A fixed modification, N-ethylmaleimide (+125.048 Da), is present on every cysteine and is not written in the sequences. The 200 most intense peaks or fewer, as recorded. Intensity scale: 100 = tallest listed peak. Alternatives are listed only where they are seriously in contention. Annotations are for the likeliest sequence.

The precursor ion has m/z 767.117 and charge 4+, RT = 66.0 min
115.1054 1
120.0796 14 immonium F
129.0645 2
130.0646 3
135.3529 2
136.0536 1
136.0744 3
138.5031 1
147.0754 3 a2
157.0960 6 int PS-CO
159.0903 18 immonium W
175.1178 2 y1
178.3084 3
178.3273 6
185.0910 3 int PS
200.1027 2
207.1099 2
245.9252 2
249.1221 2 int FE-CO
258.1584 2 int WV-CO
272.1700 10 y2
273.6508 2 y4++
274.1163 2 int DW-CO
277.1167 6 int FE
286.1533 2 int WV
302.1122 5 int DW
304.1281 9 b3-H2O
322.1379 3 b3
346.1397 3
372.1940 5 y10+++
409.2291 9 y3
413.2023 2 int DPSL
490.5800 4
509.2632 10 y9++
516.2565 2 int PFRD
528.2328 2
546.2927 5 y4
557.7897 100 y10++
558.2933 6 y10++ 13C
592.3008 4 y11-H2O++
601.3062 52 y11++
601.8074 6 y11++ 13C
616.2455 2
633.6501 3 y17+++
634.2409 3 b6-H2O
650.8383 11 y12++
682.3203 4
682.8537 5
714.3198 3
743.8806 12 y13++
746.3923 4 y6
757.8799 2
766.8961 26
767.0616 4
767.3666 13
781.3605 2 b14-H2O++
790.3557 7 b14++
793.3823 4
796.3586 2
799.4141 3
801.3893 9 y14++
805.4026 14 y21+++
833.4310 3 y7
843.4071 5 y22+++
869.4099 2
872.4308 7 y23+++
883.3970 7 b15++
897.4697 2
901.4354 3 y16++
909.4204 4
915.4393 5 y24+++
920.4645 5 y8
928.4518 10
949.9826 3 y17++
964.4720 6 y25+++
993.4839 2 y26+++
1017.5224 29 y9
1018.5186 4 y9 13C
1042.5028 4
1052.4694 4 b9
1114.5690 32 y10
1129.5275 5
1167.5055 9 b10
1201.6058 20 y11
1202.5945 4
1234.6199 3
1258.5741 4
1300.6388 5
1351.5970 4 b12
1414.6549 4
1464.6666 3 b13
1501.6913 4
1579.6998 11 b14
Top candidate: SSFESNPFRDPSLDWVSPPSSSIHHPR
Assignment confidence: confident, 99%
Mods: none | Chemical formula: C136H197N39O43 | Calculated mass: 3064.4427 Da | Bonds covered: 23 of 26 | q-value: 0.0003 | Residues the ladder does not order: P7-R9, S22-I23

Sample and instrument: Organisms in this study: Yarrowia lipolytica and Rhodotorula toruloides. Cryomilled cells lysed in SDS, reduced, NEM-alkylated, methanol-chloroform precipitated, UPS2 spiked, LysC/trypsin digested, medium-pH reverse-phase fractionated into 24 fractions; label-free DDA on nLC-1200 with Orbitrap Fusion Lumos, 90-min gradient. Proteins were digested with trypsin. Precursor fragmentation: HCD.